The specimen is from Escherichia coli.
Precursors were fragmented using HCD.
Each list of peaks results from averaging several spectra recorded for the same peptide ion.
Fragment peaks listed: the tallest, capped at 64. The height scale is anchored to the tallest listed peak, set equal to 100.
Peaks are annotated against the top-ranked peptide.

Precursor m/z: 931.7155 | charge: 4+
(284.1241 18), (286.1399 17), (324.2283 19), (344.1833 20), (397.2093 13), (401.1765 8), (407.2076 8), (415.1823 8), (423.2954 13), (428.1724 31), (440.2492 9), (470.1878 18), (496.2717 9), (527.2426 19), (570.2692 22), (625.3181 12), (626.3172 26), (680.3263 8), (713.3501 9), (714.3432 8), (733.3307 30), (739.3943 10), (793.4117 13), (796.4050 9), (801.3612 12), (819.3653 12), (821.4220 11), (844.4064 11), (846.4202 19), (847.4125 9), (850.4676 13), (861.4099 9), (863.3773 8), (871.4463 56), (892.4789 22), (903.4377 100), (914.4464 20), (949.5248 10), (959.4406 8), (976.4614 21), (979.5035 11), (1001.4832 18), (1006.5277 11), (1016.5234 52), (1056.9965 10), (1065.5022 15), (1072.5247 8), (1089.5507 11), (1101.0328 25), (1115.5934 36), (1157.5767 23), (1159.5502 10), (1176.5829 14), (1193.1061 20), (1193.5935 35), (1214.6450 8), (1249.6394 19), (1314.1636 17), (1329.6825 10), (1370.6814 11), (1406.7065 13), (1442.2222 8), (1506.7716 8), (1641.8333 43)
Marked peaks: {"1016.5234": "y9+", "1193.5935": "y20++ 13C", "1101.0328": "y18++", "1157.5767": "y19++", "1193.1061": "y20++", "1249.6394": "y21++", "1001.4832": "y16++", "286.1399": "b3+", "1314.1636": "y22++", "1065.5022": "y17++", "1370.6814": "y23++", "844.4064": "y14++", "1056.9965": "y17-NH3++", "713.3501": "b7+", "407.2076": "y8-NH3++", "714.3432": "y7-NH3+", "1506.7716": "b15-NH3+", "415.1823": "b4+"}
Possible sequences:
  ADVEQGLEAALELALAQWQYHEELWVRGNDAAK [0.90]
Modified residues: none
Backbone bonds with an ion: 13 of 32